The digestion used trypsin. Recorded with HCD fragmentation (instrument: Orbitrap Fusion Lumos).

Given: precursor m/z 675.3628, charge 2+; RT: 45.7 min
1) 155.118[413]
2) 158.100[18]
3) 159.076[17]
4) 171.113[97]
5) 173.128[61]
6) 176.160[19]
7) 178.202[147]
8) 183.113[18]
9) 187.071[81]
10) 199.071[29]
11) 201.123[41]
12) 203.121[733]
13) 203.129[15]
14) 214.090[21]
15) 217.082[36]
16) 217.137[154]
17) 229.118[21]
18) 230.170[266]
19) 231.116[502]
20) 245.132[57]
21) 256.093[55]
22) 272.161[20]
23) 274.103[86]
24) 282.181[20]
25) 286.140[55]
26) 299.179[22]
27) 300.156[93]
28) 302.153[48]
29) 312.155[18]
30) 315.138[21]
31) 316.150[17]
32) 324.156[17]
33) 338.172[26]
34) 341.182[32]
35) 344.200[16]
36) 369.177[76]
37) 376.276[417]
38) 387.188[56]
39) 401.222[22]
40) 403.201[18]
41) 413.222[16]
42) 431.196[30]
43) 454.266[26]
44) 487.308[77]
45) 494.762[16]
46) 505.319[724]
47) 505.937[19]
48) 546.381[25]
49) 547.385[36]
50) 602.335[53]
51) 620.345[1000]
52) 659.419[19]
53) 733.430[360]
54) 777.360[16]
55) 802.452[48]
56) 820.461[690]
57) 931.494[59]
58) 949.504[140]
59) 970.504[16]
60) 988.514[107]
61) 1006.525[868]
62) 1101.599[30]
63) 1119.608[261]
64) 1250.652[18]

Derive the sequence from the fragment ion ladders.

A neutral mass of 1348.711 Da follows from the precursor at m/z 675.3628 with charge 2+.

y ladder, read from the C-terminal end, beginning with water plus a proton (19.018):
y1 376.276: +357.258 = K(+229.16)
y2 505.319: +129.043 = E
y3 620.345: +115.026 = D
y4 733.430: +113.085 = L/I
y5 820.461: +87.031 = S
y6 949.504: +129.043 = E
y7 1006.525: +57.021 = G
y8 1119.608: +113.083 = L/I
y9 1250.652: +131.044 = M
From the last y ion up to MH+: 99.07 = V

b ions, from the N-terminus, starting at a proton (1.007):
b2 231.116: +230.109 = a gap that fits E + T, or M + V (order open)
b3 344.200: +113.084 = L/I
b4 401.222: +57.022 = G

VMIGESIDEK(+229.16) is the matched peptide, and its calculated mass is 1348.711 Da. Telling L from I takes more than these masses.

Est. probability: 0.99
Fragment assignments: y1 = 376.276; y2 = 505.319; y3 = 620.345; y4 = 733.430; y5 = 820.461; y6 = 949.504; y7 = 1006.525; y8 = 1119.608; y9 = 1250.652; b2 = 231.116; b3 = 344.200; b4 = 401.222; y2-H2O = 487.308; y3-H2O = 602.335; y5-H2O = 802.452; y6-H2O = 931.494; y7-H2O = 988.514; y7-H2O++ = 494.762; y8-H2O = 1101.599; a2 = 203.121; internal GE-CO = 159.076; internal IG = 171.113; internal SI-CO = 173.128; internal SI-H2O = 183.113; internal GE = 187.071; internal ES-H2O = 199.071; internal SI = 201.123; internal ES = 217.082; internal MI-CO = 217.137; internal ID = 229.118; internal MI = 245.132; internal GES-H2O = 256.093; internal GES = 274.103; internal IGE = 300.156; internal MIG = 302.153; internal SID = 316.150; internal IGES = 387.188; internal MIGE = 431.196; tag ion = 230.170